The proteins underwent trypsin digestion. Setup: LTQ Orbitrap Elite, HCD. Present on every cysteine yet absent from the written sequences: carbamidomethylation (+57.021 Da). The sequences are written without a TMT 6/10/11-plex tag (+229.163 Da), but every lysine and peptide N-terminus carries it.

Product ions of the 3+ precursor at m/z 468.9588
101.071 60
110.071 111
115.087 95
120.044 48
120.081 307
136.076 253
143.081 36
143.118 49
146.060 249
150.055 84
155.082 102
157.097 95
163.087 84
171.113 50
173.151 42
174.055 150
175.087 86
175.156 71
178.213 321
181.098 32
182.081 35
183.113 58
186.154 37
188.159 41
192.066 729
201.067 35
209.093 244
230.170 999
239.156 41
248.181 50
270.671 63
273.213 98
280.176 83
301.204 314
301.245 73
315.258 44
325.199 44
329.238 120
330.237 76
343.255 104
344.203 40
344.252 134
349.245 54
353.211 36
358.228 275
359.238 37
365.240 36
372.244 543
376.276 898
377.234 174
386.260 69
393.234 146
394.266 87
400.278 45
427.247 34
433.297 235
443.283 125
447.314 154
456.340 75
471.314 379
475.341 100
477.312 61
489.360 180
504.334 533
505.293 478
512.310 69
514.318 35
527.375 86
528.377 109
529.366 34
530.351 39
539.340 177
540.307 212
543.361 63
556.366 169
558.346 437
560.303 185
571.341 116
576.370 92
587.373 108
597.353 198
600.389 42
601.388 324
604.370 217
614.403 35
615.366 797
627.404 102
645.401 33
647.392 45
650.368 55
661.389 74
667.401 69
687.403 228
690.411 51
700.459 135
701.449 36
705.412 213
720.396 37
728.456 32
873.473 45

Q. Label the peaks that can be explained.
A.
| m/z | ion |
|---|---|
| 101.071 | immonium Q |
| 120.081 | immonium F |
| 230.170 | intact tag |
| 349.245 | a1+ |
| 376.276 | y1+ |
| 377.234 | b1+ |
| 447.314 | y2+ |
| 504.334 | y3+ |
| 505.293 | b2+ |
| 576.370 | a3+ |
| 601.388 | y4+ |
| 604.370 | b3+ |
| 687.403 | b4-H2O+ |
| 700.459 | y5+ |
| 705.412 | b4+ |

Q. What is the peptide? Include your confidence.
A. FQVTVPGAK
Estimated confidence: 99%
Likely interfering peptide: VNLAMDVGK [z=3] - y2+ 433.297, b2+ 443.283, b3+ 556.366, b4+ 627.404, y4+ 647.392, b6+ 873.473